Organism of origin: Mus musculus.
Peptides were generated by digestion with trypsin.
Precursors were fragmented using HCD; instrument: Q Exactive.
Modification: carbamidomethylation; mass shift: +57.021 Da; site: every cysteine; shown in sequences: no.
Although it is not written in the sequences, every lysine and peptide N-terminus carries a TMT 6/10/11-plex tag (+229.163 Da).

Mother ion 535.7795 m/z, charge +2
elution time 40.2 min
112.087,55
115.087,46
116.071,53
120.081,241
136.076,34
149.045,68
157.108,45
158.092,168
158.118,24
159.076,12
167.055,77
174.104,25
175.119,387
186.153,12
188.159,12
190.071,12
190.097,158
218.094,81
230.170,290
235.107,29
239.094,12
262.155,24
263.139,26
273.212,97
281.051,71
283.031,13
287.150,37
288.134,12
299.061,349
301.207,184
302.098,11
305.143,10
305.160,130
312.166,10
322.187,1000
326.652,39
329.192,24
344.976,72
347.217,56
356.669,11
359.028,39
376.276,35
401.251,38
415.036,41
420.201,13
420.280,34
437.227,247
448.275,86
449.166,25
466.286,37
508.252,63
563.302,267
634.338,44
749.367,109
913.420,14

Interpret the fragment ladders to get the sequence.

The precursor is at m/z 535.7795, its charge is 2+, and its neutral mass is 1069.544 Da.

Here is the y series, read from the C-terminus and starting from water plus a proton (19.018):
y1 175.119: +156.101 = R
y2 322.187: +147.068 = F
y ion 508.252: +186.065 = maybe W, or A + D, or E + G; order not shown
The whole peptide (MH+) lies 562.30 above the last y ion, matching maybe F + W, after taking off the terminal +229.16; order not shown

In the b series, reading runs from the N-terminus and begins at a proton (1.007):
b1 301.207: +300.200 = A with the terminal +229.16
b2 448.275: +147.068 = F
b3 563.302: +115.027 = tentatively D
b4 634.338: +71.036 = A
b5 749.367: +115.029 = D
Difference between MH+ less water and the last b ion: 303.17 = maybe F + R; order not shown

So far the sequence reads AF[gap 115.027]ADFR, with masses in place of the unread parts.

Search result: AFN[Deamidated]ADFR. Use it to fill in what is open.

The gap of 115.027 is N[Deamidated], calculated 115.027.
Peptide mass: 1069.540 Da (calculated).

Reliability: 99%
Assigned peaks: {"y2": 322.187, "y1": 175.119, "cleaved tag": 230.170, "b3": 563.302, "immonium F": 120.081, "b1": 301.207, "y1-NH3": 158.092, "y2-NH3": 305.160, "b5": 749.367, "a1": 273.212, "b2": 448.275, "y4": 508.252, "immonium R-NH3": 112.087, "y1-H2O": 157.108, "b4": 634.338, "a2": 420.280, "internal FN[Deamidated]AD": 449.166, "internal N[Deamidated]AD": 302.098}